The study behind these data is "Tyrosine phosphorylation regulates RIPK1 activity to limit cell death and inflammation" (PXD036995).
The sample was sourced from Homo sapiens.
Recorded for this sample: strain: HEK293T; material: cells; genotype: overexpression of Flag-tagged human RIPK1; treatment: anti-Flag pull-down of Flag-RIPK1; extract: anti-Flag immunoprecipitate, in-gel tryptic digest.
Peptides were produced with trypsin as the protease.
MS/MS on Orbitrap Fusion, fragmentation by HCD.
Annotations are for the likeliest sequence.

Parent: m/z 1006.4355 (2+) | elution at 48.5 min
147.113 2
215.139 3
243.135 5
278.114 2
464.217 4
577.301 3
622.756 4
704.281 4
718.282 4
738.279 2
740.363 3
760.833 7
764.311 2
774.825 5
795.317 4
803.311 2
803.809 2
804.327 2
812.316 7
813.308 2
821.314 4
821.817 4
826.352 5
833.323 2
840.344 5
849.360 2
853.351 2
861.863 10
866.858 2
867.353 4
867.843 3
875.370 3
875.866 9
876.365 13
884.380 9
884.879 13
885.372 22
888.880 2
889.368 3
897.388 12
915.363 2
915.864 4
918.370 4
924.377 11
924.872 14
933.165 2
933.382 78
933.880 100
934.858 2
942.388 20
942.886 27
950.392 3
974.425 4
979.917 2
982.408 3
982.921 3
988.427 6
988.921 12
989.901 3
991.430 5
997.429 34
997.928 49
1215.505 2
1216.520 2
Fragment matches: none made
Call: not identified
Measured neutral mass: 2010.856 Da